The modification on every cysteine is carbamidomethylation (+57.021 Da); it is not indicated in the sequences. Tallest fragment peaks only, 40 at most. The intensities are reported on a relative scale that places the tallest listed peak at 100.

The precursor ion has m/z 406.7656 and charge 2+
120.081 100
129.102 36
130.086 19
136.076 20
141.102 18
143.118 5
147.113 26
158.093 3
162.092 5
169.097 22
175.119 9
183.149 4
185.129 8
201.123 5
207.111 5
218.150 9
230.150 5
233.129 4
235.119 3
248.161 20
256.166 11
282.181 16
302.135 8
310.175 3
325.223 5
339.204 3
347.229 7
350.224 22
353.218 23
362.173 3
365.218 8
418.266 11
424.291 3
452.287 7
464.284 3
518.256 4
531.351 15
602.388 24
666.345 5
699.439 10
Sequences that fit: {"IPALAVTK": "secure, 99%"}
Modifications: none
Formula: C38H69N9O10
Intensity explained: 50%
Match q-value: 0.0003
Protein: exo-alpha-sialidase (TDE_0471, Q73QH2)
Protein positions: 141-148
Taxon: Treponema denticola
Observed mass: 811.517 Da
Order taken from the database: none
Peaks accounted for:
129.10	y1-H2O+
130.09	y1-NH3+
147.11	y1+
183.15	a2+
201.12	y4-NH3++
230.15	y2-H2O+
248.16	y2+
256.17	internal ALA
282.18	b3+
347.23	y3+
350.22	y7++
353.22	internal PALA
418.27	y4+
452.29	internal PALAV
531.35	y5+
602.39	y6+
699.44	y7+

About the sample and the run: This one is from Treponema denticola ATCC 35405. Digested with trypsin. The measurements were made on Q Exactive.